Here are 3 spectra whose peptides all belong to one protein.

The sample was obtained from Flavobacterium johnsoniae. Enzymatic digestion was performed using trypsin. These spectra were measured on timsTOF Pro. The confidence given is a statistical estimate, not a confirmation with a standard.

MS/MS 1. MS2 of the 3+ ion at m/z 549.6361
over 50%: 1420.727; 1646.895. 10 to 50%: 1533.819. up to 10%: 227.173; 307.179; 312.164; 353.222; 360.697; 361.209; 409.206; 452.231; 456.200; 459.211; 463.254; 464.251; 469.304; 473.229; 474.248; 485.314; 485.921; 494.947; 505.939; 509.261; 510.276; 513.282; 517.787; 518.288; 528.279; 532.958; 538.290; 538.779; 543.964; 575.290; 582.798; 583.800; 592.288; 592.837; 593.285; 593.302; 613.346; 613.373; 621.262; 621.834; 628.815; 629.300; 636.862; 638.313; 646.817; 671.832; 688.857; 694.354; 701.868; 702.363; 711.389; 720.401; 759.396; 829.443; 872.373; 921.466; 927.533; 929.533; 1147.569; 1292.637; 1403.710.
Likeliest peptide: LLKEELSNKESQTK
How sure: 99%
Identified fragments:
mz,ion
1646.895,precursor
1420.727,y12
1533.819,y13
921.466,y8
1403.710,y12-NH3
543.964,precursor-NH3+++
474.248,y12+++
702.363,y12-NH3++
646.817,y11++
463.254,y4
227.173,b2
360.697,y6++
720.401,y6
307.179,b5++
509.261,y9-NH3++
459.211,internal EELS
518.288,y9++ M+1
701.868,y12-H2O++
638.313,y11-NH3++
592.288,y5
613.346,b5
517.787,y9++
409.206,y7-NH3++
452.231,y8-H2O++
592.837,b10++
1292.637,y11
927.533,b8

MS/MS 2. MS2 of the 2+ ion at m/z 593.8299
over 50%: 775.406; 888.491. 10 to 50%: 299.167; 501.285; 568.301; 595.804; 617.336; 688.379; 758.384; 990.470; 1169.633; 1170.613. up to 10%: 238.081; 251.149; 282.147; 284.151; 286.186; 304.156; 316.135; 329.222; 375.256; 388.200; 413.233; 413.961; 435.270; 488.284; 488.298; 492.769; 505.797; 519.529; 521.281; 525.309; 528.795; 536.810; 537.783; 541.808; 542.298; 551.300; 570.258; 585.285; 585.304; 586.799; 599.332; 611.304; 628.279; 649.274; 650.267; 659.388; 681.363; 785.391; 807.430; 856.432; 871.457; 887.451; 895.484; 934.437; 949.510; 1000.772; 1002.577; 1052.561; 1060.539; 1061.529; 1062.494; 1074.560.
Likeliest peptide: NALLSAENAKR
How sure: 99%
Identified fragments:
mz,ion
888.491,y8
775.406,y7
688.379,y6
299.167,b3
758.384,y7-NH3
501.285,y9++
617.336,y5
388.200,y7++
282.147,b3-NH3
488.298,y4
681.363,b7-H2O
492.769,y9-NH3++
536.810,y10++
286.186,y2-NH3
871.457,y8-NH3
599.332,y5-H2O

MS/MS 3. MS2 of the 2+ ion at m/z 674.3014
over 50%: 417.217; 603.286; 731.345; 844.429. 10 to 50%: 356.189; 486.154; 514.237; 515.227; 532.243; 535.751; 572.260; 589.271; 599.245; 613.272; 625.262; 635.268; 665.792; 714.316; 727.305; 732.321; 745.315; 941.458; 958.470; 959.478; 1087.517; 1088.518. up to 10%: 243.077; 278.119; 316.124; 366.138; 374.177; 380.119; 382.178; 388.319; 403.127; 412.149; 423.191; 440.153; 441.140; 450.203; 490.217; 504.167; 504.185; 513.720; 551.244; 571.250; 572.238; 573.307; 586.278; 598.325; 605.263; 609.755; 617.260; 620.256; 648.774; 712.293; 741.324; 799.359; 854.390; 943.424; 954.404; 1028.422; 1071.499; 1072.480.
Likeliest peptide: EMENLQADNQR
How sure: 99%
Identified fragments:
mz,ion
603.286,y5
731.345,y6
417.217,y3
844.429,y7
727.305,b6-H2O
745.315,b6
532.243,y4
599.245,b5-H2O
1088.518,y9 M+1
1087.517,y9
941.458,y8-NH3
714.316,y6-NH3
958.470,y8
665.792,precursor-NH3++
514.237,y4-H2O
515.227,y4-NH3
535.751,y9-NH3++
617.260,b5
504.167,b4
243.077,b2-H2O

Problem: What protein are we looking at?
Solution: ATP synthase subunit b (atpF, A5FL32).

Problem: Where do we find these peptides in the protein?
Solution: NALLSAENAKR (48-58), EMENLQADNQR (59-69), LLKEELSNKESQTK (141-154).

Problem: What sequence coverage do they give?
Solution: 36 of 166 amino acid residues (22%).